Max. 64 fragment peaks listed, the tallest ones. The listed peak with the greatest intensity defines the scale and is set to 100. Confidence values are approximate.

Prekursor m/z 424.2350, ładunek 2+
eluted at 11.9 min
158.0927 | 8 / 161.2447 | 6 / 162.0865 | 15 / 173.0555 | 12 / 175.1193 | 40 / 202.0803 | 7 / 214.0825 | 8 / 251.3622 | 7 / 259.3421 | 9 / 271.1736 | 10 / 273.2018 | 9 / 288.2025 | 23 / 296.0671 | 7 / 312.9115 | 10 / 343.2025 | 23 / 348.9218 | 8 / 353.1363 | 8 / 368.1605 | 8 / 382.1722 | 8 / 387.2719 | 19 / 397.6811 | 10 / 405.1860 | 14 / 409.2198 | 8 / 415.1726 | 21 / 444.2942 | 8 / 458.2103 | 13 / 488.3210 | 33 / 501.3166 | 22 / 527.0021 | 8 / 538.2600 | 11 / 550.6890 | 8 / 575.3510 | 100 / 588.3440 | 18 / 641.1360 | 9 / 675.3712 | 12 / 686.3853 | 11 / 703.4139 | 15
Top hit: SGQSTVLR
Reliability: 99%
Modifications: none
Chemical formula: C34H62N12O13
Precursor error: -0.6 ppm
Explained intensity: 50%
Backbone bonds with an ion: 6 of 7
Precursor neutral mass: 846.455 Da
Residues the ladder does not order: S1-G2
Annotation: 158.09: y1-NH3; 175.12: y1; 271.17: y2-NH3; 288.20: y2; 343.20: y6-H2O 2+; 387.27: y3; 488.32: y4; 575.35: y5; 686.39: y6-NH3; 703.41: y6

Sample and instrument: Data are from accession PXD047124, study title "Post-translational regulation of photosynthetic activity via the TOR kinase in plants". The sample is from Nicotiana benthamiana. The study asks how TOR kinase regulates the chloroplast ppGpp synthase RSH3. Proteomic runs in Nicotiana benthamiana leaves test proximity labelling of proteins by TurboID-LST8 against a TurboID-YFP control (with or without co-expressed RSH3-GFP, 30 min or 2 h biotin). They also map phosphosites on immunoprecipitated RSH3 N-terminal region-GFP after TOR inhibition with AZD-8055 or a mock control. Protease for the digest: trypsin. Recorded with HCD fragmentation (instrument: Q Exactive).